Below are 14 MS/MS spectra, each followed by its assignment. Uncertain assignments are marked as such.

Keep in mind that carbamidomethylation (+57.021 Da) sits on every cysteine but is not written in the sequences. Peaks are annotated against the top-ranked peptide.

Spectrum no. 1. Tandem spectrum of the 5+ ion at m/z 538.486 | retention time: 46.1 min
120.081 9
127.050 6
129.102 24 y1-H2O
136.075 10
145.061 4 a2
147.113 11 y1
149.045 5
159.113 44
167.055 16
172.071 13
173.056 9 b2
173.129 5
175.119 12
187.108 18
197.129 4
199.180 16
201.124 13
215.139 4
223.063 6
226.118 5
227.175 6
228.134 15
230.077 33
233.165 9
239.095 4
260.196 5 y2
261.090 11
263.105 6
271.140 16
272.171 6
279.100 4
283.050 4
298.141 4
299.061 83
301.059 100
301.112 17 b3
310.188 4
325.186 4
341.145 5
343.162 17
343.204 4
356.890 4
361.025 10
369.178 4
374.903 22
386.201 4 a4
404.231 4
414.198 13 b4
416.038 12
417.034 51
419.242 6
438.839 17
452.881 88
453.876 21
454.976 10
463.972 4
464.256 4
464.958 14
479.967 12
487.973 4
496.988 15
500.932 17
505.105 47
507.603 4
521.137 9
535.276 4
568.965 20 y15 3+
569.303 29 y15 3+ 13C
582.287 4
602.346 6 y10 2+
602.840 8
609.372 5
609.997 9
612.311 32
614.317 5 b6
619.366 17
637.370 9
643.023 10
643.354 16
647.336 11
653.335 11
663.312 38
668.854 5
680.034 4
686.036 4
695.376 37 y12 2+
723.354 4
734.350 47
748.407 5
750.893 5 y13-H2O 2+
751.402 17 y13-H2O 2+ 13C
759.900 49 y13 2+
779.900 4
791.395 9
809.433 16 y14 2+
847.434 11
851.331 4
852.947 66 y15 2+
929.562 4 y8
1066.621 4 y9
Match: GDQLLSVNGVSVEGEHHEKAVELLK at M+1 [85%]
Formula: C116H191N33O40
Explained intensity: 23%

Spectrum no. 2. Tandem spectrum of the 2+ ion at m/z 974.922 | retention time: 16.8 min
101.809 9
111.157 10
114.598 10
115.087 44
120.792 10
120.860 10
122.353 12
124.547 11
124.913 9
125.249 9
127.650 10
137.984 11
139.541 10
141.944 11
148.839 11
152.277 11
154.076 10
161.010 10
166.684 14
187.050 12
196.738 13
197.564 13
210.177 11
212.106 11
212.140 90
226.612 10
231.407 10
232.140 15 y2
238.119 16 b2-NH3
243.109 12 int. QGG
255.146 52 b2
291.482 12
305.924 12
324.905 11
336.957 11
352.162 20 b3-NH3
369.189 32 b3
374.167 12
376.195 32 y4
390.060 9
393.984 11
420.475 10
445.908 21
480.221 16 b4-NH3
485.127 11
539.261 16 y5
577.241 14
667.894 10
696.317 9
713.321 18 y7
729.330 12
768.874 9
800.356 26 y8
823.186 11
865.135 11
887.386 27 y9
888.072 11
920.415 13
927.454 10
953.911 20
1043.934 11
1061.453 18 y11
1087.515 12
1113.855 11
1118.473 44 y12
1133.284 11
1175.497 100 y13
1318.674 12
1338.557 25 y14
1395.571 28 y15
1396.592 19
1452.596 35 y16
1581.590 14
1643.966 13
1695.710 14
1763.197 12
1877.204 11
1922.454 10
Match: PR(cit)NQGGYGGSSSSSSYGSGR [95%]
Formula: C77H117N27O33
Explained intensity: 40%

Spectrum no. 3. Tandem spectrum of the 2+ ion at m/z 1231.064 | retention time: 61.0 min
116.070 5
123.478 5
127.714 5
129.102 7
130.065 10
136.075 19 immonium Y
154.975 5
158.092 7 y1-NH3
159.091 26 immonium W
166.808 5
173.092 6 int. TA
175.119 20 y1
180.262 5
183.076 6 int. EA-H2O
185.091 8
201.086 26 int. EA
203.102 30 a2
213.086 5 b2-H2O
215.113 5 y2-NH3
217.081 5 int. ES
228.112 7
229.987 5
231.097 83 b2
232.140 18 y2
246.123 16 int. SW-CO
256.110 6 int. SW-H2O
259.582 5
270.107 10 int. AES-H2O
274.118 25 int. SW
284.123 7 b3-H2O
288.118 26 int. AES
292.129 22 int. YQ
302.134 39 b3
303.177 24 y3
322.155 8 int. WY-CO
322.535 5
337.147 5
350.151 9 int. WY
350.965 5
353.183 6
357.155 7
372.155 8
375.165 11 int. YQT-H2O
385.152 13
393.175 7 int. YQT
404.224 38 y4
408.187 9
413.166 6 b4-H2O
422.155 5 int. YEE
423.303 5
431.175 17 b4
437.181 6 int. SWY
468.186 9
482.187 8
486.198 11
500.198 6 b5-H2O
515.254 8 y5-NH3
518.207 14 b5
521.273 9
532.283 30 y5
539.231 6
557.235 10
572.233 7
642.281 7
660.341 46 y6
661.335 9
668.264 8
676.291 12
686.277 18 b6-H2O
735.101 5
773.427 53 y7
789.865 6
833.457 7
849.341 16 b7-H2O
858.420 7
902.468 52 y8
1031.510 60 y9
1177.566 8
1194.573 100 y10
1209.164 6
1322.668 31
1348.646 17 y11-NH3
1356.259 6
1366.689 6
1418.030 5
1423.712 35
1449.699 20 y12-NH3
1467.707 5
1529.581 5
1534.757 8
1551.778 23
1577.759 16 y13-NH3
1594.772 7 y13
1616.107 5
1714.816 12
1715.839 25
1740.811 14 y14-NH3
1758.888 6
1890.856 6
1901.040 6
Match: TEAESWYQTK(carb)YEELQQTAGR [99%]
Formula: C106H157N29O39
Explained intensity: 69%
Species: Homo sapiens

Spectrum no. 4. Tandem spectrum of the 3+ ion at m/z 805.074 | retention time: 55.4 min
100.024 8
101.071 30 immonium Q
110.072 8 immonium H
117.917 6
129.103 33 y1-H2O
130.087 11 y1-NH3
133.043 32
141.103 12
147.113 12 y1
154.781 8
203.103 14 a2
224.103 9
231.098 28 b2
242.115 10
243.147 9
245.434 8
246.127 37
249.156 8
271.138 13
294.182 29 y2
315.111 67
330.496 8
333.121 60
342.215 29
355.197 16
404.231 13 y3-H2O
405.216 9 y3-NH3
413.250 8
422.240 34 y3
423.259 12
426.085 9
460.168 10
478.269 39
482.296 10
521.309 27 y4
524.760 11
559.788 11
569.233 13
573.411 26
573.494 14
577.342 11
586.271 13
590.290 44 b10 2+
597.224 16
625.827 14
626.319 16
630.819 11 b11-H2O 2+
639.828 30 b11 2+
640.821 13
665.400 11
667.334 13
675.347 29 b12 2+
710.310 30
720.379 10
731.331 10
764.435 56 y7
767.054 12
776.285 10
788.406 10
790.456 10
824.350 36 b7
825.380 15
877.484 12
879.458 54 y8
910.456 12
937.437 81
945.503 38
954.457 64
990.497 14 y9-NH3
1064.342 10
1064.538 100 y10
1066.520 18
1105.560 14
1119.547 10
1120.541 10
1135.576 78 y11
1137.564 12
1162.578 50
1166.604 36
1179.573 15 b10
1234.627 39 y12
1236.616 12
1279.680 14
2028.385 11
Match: TENNDHINLKVAGQDGSVVQFK [35%]; else TENN(deam)NHINLKVAGQDGSVVQFK [30%]; else TEN(deam)NNHINLKVAGQDGSVVQFK [15%]; else TENNN(deam)HINLKVAGQDGSVVQFK [5%]

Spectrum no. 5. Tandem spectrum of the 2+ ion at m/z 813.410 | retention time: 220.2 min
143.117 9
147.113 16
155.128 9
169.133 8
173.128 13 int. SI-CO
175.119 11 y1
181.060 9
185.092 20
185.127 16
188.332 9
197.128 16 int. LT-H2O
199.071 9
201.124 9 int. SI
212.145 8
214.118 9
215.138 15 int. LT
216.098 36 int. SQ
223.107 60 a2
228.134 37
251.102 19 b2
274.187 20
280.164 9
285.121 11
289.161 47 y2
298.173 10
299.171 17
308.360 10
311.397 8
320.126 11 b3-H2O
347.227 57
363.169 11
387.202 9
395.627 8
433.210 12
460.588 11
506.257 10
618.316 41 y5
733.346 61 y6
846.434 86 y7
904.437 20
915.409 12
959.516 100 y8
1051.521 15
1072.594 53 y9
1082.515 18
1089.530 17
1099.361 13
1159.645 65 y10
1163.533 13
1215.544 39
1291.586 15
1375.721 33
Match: SYSQSILLDLTDNR at M+1 [75%]; else SYSQ(deam)SILLDLTDNR [10%]
Either deamidation, or the instrument picked a heavier isotope.
Species: Homo sapiens

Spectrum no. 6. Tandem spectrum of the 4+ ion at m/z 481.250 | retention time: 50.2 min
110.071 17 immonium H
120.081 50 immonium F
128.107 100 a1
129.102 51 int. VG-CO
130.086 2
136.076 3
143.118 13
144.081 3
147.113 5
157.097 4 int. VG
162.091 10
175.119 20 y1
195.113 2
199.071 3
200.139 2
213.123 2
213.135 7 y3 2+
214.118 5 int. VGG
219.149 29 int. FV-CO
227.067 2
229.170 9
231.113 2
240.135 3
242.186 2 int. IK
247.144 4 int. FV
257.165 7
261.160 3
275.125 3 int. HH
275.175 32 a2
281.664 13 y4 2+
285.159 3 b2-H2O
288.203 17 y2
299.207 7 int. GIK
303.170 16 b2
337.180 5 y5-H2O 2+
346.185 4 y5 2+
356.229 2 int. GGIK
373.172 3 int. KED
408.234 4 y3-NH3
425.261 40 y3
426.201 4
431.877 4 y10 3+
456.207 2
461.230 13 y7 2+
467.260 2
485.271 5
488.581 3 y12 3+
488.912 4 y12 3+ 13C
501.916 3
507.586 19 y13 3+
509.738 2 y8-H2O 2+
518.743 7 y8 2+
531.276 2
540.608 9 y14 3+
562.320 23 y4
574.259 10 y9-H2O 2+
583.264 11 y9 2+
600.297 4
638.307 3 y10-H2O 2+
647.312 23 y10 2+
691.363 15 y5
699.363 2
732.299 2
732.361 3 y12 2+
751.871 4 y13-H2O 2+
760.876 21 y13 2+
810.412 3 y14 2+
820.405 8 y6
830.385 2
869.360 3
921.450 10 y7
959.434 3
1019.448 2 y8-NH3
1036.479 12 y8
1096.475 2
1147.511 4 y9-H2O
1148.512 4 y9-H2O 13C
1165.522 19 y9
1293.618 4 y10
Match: (ac)-LFVGGIKEDTEEHHLR [50%]; else (ac)-IFVGGIKEDTEEHHLR [50%]
Leucine and isoleucine cannot be told apart here.

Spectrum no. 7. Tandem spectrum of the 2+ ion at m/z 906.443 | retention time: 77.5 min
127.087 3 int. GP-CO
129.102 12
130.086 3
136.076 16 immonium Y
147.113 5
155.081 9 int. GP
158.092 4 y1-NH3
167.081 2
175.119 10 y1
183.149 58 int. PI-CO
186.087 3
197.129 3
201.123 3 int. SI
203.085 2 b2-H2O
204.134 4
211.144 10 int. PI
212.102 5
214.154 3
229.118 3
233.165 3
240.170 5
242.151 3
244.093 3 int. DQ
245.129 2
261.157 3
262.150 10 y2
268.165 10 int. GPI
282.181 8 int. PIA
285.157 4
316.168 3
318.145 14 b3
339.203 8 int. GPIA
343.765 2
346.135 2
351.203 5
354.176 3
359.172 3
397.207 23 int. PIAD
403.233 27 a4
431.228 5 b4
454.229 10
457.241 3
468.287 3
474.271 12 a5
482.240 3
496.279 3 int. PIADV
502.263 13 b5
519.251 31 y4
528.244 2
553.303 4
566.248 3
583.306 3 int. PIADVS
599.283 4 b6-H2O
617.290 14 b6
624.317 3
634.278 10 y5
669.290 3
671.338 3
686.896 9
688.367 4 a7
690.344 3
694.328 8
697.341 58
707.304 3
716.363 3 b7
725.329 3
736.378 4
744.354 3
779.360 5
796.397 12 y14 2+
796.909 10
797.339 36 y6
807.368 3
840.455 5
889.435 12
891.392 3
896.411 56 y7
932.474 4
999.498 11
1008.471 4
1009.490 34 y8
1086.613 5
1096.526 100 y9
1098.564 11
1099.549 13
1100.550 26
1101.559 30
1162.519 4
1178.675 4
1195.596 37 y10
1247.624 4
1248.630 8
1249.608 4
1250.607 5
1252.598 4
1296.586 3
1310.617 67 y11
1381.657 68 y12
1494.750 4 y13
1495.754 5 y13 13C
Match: YGPIADVSIVYDQQ(deam)SR [55%]; else YGPIADVSIVYDQ(deam)QSR [40%]
The site of the modification is ambiguous.
Species: Homo sapiens

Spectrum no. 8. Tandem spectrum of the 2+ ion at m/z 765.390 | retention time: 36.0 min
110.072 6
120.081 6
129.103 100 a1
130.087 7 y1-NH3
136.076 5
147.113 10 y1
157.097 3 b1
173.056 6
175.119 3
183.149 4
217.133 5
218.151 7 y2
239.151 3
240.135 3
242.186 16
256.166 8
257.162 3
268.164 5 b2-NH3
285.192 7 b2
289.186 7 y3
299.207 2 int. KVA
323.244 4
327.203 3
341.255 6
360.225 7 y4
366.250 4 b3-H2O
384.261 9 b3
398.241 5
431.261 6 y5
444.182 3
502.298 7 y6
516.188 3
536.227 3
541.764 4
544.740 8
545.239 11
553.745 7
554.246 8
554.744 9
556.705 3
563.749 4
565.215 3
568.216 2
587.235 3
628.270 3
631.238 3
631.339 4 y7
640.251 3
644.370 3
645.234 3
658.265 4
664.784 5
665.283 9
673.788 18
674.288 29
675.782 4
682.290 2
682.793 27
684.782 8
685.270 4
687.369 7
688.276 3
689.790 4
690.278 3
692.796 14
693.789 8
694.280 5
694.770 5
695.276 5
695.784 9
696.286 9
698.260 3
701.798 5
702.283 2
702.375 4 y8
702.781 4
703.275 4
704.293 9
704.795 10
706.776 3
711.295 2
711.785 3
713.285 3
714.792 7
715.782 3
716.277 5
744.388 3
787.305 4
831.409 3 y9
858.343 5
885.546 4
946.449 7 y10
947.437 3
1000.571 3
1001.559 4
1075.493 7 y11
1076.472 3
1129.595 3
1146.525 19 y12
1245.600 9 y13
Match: (carb)-IKVAEDEAEAAAAAK [90%]
Formula: C64H108N18O25
Explained intensity: 34%
Species: Homo sapiens

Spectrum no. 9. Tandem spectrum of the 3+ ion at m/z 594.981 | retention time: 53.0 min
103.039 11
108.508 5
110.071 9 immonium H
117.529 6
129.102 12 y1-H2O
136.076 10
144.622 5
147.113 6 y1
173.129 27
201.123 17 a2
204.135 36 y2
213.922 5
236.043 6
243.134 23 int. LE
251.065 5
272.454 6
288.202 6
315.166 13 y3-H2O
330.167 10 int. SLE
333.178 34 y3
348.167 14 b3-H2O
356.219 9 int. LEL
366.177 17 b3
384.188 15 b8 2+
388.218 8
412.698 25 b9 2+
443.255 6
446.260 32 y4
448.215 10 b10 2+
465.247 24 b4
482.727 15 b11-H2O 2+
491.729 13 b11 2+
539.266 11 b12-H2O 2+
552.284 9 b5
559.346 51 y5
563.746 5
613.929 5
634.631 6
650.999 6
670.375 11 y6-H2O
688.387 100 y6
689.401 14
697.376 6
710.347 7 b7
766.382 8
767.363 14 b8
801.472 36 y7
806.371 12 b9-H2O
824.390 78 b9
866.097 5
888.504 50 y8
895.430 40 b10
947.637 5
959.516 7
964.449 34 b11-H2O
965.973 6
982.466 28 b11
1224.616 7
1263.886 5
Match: (ac)-VSHVSTGGGASLELLEGK [99%]
Formula: C76H127N21O28
Explained intensity: 81%

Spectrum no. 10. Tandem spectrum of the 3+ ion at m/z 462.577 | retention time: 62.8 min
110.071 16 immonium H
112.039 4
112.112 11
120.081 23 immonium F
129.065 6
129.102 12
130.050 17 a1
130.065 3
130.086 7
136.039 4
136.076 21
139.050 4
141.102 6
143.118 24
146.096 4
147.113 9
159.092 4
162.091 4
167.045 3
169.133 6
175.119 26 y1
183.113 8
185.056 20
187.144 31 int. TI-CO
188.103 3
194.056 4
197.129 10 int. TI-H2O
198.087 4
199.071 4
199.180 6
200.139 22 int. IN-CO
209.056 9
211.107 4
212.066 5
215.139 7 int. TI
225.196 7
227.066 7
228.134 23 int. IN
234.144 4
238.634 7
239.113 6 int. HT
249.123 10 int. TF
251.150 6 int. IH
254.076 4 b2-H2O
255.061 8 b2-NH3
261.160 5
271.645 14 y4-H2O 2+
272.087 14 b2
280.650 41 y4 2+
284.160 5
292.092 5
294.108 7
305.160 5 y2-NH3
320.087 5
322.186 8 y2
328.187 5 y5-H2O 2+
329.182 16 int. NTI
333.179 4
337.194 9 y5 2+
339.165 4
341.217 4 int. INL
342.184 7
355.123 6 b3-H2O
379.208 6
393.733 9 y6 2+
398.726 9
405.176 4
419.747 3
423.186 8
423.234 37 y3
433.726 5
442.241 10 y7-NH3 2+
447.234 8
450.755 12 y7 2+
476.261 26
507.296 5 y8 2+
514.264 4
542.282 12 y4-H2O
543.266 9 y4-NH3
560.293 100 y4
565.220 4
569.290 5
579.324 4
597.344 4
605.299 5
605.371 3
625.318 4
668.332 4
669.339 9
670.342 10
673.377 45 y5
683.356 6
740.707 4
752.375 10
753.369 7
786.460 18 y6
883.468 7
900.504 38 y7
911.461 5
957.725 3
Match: (ac)-DNTINLIHTFR [99%]
Formula: C61H96N18O19
Explained intensity: 59%
Species: Homo sapiens

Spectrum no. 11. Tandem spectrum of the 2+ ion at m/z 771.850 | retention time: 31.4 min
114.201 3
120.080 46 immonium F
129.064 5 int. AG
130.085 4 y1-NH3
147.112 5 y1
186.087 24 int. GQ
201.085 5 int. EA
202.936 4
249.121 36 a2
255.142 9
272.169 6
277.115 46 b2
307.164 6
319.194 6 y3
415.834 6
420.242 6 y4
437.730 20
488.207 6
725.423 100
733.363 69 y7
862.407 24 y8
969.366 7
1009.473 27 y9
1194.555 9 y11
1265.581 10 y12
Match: FEAGQFEPSETTAK at M+1 [85%]
Formula: C68H100N16O25
Explained intensity: 66%
Species: Homo sapiens

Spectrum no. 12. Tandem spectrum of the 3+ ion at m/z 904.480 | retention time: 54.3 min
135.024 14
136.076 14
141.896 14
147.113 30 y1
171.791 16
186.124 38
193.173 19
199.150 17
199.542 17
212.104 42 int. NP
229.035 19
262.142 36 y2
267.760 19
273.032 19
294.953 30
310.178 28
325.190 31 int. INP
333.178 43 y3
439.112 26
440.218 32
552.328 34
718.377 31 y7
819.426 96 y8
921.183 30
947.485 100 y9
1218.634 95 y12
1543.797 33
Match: EENIQTLLINPNIATVQTSQGLADK at M+1 [85%]
Formula: C116H196N32O42
Explained intensity: 55%
Species: Homo sapiens

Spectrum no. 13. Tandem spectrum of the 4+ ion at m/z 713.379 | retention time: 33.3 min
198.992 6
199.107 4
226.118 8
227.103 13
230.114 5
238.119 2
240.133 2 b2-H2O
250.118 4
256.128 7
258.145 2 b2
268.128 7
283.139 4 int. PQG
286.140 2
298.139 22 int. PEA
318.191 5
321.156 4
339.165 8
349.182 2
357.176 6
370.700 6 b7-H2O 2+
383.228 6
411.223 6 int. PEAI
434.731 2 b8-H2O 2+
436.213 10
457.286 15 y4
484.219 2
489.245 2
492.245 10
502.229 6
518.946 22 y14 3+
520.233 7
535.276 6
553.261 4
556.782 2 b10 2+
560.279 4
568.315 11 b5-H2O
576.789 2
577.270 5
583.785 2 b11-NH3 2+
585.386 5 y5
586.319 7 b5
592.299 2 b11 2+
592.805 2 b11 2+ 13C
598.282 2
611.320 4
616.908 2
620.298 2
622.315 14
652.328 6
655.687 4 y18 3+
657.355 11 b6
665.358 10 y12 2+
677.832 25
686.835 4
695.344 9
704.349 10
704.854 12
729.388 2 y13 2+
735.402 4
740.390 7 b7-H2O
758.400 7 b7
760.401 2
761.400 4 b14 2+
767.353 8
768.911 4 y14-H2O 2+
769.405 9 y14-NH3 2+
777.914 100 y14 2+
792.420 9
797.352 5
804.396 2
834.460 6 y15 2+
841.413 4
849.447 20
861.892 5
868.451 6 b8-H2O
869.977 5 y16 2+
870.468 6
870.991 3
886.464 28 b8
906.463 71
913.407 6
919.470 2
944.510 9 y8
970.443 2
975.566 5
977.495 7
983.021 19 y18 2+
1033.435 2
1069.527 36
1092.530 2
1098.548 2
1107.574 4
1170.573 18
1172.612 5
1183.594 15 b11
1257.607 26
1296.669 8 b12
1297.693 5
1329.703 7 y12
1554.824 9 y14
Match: KEVTQATQPEAIPQGTNITEEKPGRK [99%]
Formula: C121H204N36O43
Explained intensity: 43%
Species: Homo sapiens

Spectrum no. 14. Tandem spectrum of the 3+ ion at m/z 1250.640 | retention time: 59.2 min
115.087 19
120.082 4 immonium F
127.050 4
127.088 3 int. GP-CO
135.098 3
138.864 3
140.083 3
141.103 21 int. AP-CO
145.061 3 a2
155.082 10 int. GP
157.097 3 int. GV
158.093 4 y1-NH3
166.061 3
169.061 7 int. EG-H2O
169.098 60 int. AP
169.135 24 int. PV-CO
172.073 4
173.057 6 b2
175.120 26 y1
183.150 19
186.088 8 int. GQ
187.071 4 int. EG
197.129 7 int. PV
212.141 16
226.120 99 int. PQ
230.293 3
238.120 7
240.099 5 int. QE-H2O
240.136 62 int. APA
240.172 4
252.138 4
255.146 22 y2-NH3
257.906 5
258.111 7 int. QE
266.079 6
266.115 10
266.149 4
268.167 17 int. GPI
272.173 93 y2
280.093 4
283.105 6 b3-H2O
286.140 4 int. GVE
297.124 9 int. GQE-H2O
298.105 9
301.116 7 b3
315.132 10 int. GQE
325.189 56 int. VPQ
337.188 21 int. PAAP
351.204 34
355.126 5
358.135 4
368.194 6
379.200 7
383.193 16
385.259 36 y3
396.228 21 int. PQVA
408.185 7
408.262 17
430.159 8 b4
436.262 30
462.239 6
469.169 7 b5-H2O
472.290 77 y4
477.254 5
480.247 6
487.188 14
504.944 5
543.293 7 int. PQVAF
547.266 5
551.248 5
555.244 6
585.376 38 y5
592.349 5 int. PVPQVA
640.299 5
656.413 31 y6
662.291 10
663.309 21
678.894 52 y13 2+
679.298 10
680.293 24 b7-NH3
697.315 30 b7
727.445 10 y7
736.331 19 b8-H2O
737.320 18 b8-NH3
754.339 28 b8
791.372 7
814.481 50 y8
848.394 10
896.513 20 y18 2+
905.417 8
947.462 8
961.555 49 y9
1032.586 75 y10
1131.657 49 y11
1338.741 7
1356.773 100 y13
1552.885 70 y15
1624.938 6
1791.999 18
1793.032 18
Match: DGQEGPIGPPGPQGEQGVEGAPAAPVPQVAFSAALSLPR at M+1 [75%]; else DGQEGPIGPPGPQGEQ(deam)GVEGAPAAPVPQVAFSAALSLPR [10%]; else DGQEGPIGPPGPQ(deam)GEQGVEGAPAAPVPQVAFSAALSLPR [5%]
Species: Homo sapiens

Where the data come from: Sample: Homo sapiens. Proteolysis was carried out with trypsin. Fragmentation = HCD.